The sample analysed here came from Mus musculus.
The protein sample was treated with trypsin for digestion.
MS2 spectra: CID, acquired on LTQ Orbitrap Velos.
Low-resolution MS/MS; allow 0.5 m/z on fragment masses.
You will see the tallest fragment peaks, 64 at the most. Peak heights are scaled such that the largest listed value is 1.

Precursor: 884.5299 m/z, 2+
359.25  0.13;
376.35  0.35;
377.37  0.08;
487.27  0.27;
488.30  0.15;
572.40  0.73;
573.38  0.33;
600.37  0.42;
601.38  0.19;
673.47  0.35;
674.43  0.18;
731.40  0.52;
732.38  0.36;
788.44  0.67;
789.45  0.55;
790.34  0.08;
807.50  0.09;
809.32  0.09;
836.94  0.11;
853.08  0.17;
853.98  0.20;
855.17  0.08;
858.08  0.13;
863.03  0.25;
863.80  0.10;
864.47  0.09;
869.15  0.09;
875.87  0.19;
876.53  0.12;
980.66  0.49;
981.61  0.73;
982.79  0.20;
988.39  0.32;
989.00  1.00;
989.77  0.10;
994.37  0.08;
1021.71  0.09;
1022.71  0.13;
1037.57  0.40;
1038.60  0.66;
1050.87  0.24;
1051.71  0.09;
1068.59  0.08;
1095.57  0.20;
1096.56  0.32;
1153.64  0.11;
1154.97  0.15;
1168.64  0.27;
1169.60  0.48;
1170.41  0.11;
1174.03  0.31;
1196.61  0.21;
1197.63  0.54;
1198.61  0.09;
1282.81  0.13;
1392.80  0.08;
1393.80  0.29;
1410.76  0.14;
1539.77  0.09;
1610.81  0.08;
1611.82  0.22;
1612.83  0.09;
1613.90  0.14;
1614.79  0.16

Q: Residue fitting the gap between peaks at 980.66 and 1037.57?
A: The spacing comes out at 56.91. That corresponds to glycine (G), residue mass 57.02.

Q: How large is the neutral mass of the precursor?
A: Multiplying (m/z − 1.00728) by 2 gives a neutral mass of 1767.045 Da.

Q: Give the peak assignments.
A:
y1	376.35
y4	673.47
y7	980.66
y8	1037.57
y9	1168.64
b1	359.25
b2	487.27
b3	600.37
b4	731.40
b5	788.44
b8	1095.57
b9	1196.61
b11	1392.80
y3 or a3	572.40
y1 iso1	377.37
b3 iso1	601.38
y4 iso1	674.43

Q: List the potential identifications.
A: (+229.16)-EQIMGPPITPVK(+229.16) (0.99)

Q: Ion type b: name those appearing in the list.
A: b1, b2, b3, b4, b5, b8, b9 and b11.

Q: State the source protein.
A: Deoxynucleoside triphosphate triphosphohydrolase SAMHD1 (Samhd1, Q60710), residues 302 to 313.

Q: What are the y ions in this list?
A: y1, y4, y7, y8 and y9.

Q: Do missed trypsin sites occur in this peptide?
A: It has none.